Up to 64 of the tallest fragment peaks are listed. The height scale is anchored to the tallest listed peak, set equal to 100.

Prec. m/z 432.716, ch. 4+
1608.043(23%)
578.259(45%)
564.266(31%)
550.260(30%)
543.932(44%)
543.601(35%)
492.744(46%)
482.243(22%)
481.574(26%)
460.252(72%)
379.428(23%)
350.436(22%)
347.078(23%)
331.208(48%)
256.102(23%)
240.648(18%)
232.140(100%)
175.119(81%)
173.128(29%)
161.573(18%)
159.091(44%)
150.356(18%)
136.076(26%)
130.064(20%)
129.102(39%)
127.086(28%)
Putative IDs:
1) VWSQKDYPLIEVGR + a calcium ion in place of two protons (+37.947 Da) (site open) 0.90
Protein match: Vegetative catalase (katA, P26901); Position in protein: 281-294
Explained peaks:
- y2+, 232.140
- y1+, 175.119
- y4+, 460.252
- y3+, 331.208
- b9++, 578.259
- imm. W, 159.091
- y13+++ 13C, 543.932
- y13+++, 543.601
- y9++, 550.260
- y12+++, 481.574
- imm. Y, 136.076

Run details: Organisms in this study: Escherichia coli and Bacillus subtilis subsp. subtilis 6051-HGW. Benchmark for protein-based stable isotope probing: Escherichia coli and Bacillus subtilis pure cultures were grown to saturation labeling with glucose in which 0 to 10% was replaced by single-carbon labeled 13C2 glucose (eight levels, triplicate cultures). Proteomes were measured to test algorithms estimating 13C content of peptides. Conditions of this sample: strain: ATCC 6051; material: cells; medium: Bacillus minimal medium with glucose; treatment: glucose-2-13C labeling; dose: 0% 13C2 glucose (natural abundance). The proteins were cleaved with trypsin. Spectra were acquired by HCD fragmentation; the instrument was Q Exactive Plus.